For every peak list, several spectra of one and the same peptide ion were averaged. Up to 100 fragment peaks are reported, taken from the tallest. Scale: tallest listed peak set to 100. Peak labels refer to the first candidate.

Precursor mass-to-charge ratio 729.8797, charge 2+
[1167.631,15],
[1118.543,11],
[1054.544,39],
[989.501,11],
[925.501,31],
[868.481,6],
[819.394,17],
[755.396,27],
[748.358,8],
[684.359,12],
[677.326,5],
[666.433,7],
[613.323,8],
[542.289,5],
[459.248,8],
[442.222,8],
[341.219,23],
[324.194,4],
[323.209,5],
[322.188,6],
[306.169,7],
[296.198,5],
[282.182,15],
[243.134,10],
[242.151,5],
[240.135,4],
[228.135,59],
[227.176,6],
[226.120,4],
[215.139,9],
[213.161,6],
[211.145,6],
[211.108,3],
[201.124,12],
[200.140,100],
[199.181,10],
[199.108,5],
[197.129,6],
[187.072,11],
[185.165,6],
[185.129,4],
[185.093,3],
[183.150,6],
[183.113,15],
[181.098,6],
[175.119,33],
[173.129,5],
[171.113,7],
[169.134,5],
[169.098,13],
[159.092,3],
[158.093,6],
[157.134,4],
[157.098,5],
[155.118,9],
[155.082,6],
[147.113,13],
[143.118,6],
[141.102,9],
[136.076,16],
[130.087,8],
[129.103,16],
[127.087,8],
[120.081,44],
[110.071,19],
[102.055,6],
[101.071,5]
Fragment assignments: y1 175.119, y2 322.188, y3 459.248, y5 677.326, y6 748.358, y7 819.394, y9 989.501, y10 1118.543, b2 228.135, b3 341.219, y1-NH3 158.093, y3-NH3 442.222, y4-CH4SO 542.289, y5-CH4SO 613.323, y6-CH4SO 684.359, y7-CH4SO 755.396, y8-CH4SO 868.481, y9-CH4SO 925.501, y10-CH4SO 1054.544, y11-CH4SO 1167.631, b2-NH3 211.108, b3-H2O 323.209, b3-NH3 324.194, a2 200.140, int(GI-CO) 143.118, int(IA-CO) 157.134, int(GI) 171.113, int(IA) 185.129, int(EG) 187.072, int(LI-CO) 199.181, int(IE-CO) 215.139, int(LI) 227.176, int(GIA) 242.151, int(IE) 243.134, Imm-E 102.055, Imm-H 110.071, Imm-F 120.081
Proposed peptide: NLIEGIAAAM(ox)HFR, 0.99
Monoisotopic mass: 1457.7449 Da
Protein match: Mannitol-1-phosphate 5-dehydrogenase (mtlD, P09424)
Position in protein: 323-335
Stretches of unproven order: N1-L2, G5-I6, A9-M10

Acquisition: The sample derives from Escherichia coli. How were the ions fragmented? By HCD.